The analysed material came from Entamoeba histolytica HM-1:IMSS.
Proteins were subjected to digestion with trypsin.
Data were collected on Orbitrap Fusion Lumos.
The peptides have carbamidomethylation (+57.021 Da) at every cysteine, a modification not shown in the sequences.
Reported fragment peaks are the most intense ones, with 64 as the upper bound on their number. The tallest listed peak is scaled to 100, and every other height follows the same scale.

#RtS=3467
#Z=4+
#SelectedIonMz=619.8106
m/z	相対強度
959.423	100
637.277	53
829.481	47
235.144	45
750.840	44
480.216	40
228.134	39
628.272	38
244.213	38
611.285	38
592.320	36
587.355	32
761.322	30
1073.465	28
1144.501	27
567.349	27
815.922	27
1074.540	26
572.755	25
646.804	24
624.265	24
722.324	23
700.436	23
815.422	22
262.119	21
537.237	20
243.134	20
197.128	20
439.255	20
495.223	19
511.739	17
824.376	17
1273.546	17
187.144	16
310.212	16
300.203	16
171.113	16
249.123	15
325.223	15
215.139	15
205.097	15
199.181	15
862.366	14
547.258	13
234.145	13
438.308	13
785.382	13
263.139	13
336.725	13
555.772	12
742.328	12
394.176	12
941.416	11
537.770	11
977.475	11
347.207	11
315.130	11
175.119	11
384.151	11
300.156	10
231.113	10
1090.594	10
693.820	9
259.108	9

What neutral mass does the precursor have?
2475.213 Da [(m/z − 1.00728) × 4].

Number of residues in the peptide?
22 residues long.

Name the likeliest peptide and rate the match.
YVKPVIEFGGIEANPTHETCSK
Est. probability: 99%
Competing matches: none

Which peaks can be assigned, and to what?
234.15 is y2 +SK; 394.18 is y3 +C; 495.22 is y4 +T; 624.27 is y5 +E; 761.32 is y6 +H; 862.37 is y7 +T; 959.42 is y8 +P; 480.22 is y8^2; 1073.47 is y9 +N; 537.24 is y9^2; 1144.50 is y10 +A; 572.76 is y10^2; 1273.55 is y11 +E; 637.28 is y11^2; 693.82 is y12^2 +I; 722.32 is y13^2 +G; 750.84 is y14^2 +G; 824.38 is y15^2 +F; 263.14 is b2 +YV; 587.36 is b5 +KPV; 700.44 is b6 +I; 829.48 is b7 +E; 1090.59 is b10 +FGG; 941.42 is y8-H2O; 628.27 is y11-H2O^2; 742.33 is y14-NH3^2; 235.14 is a2; 171.11 is int GI; 197.13 is int PV; 205.10 is int FG; 215.14 is int IE-CO; 228.13 is int GGI; 243.13 is int IE; 262.12 is int FGG; 300.16 is int GIE; 310.21 is int PVI; 315.13 is int EAN; 325.22 is int VKP; 438.31 is int KPVI; 439.26 is int PVIE

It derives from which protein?
Alcohol dehydrogenase, putative (EHI_088020, C4M6R1), residues 55 to 76.

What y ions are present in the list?
y2, y3, y4, y5, y6, y7, y8, y9, y10, y11, y12, y13, y14 and y15.

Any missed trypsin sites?
None present.